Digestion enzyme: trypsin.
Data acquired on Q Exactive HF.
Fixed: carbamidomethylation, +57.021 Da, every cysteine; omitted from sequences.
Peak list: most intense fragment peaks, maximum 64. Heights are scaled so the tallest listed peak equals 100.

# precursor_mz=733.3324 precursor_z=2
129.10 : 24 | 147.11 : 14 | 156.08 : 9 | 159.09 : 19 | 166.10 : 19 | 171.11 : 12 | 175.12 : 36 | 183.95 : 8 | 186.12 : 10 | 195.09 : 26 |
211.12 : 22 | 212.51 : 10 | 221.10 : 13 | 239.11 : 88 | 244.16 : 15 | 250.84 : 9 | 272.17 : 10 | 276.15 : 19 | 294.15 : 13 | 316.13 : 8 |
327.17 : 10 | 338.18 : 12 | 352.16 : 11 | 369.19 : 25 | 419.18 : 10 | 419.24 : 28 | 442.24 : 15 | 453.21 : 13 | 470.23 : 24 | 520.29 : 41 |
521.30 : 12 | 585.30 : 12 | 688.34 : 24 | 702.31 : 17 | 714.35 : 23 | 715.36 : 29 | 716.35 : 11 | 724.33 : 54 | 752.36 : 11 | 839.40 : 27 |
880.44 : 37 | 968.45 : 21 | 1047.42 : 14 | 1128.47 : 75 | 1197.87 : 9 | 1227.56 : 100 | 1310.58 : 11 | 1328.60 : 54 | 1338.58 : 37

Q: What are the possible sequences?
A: HTVCEFTGDIMR (confidence 0.99)

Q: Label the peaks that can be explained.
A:
* 175.12 = y1 +R
* 419.24 = y3 +IM
* 839.40 = y7
* 968.45 = y8 +E
* 1128.47 = y9 +C
* 1227.56 = y10 +V
* 1328.60 = y11 +T
* 239.11 = b2 +HT
* 338.18 = b3 +V
* 1047.42 = b9
* 1310.58 = y11-H2O
* 221.10 = b2-H2O
* 211.12 = a2
* 724.33 = parent-H2O++